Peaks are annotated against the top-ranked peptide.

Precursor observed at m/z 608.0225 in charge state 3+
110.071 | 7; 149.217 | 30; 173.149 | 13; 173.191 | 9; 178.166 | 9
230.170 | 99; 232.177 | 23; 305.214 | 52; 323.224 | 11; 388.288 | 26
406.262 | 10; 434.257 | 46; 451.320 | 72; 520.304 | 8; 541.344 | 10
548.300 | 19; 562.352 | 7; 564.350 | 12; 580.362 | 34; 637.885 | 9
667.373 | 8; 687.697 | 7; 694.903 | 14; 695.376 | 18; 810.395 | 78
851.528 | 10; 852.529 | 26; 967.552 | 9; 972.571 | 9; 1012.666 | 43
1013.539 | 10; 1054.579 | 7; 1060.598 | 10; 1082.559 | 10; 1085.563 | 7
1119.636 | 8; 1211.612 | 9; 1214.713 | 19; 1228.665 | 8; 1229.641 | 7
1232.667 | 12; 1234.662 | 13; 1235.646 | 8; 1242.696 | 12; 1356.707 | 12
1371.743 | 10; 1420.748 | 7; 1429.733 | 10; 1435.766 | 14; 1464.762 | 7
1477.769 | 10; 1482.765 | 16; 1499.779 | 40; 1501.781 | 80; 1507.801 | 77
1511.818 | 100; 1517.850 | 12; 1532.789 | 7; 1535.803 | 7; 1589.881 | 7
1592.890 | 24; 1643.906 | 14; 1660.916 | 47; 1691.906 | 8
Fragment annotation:
mz,ion
451.320,y1 +K[TMTpro]
580.362,y2 +E
1012.666,y3 +K[TMTpro]
564.350,y4^2 +D
637.885,y5^2 +F
694.903,y6^2 +N
434.257,b1 +[TMTpro]-E
548.300,b2 +N
695.376,b3 +F
810.395,b4 +D
1242.696,b5 +K[TMTpro]
1371.743,b6 +E
562.352,y2-18
406.262,a1
520.304,a2
667.373,a3
305.214,tag ion
ID: [TMTpro]-ENFDK[TMTpro]EK[TMTpro]
Posterior probability: 0.99
Runners-up: none
Mass error: +0.1 ppm | Bonds covered: 6 of 6 | Neutral mass: 1821.046 Da | Stretches of unproven order: none

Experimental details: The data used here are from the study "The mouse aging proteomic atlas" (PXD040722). Sample organism: Mus musculus. Sample details: strain: C57BL/6J; genotype: wild type; mixed in run: ages 6, 15, 24 and 30 months. Enzyme: trypsin. The peptides were measured on Orbitrap Fusion Lumos.